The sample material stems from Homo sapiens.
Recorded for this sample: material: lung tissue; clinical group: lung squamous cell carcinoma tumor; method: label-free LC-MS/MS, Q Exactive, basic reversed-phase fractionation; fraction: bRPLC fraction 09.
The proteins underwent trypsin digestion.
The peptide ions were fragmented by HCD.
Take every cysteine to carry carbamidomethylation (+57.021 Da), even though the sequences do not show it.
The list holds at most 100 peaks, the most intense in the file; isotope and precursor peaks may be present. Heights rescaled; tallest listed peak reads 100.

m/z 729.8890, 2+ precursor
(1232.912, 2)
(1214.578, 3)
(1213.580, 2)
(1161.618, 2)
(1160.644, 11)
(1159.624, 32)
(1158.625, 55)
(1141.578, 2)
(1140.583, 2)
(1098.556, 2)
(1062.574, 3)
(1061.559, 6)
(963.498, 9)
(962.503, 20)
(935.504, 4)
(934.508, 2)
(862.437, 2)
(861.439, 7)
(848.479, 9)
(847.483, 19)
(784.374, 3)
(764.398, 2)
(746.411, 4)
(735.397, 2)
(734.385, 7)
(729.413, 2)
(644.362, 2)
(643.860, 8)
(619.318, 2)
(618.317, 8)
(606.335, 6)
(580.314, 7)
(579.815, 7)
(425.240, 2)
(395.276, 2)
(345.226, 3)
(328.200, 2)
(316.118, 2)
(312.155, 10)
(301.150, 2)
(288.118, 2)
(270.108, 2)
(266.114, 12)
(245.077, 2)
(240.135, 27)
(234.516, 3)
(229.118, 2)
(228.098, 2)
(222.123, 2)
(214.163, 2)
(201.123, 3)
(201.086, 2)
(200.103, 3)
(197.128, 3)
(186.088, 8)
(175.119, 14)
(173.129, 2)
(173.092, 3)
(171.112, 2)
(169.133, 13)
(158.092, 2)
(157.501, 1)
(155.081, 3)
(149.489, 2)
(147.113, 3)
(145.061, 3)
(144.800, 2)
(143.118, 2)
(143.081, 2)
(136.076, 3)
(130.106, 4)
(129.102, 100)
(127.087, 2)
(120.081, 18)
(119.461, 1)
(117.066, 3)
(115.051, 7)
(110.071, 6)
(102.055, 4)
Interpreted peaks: y1+ +R = 175.119; y3+ +GL = 345.226; y5+ +NF = 606.335; y6+ +Q = 734.385; y7+ +L = 847.483; y8+ +D = 962.503; y10+ +PV = 1158.625; y10++ = 579.815; y11++ +K = 643.860; b2+ +[Carbamyl]-EK = 301.150; y1-NH3+ = 158.092; y3-NH3+ = 328.200; a1+ = 145.061; int(PVD) = 312.155; int(PVDL) = 425.240; imm E = 102.055; imm F = 120.081; y10++ isotope = 580.314; y11++ isotope = 644.362; y7+ isotope = 848.479; y8+ isotope = 963.498; y10+ isotope = 1159.624
Peptide: [Carbamyl]-EKPVDLQNFGLR (99%)
Bonds covered: 8 of 11
Protein match: SWI/SNF complex subunit SMARCC1 (SMARCC1, Q92922)
Protein positions: 591-602
Species: Homo sapiens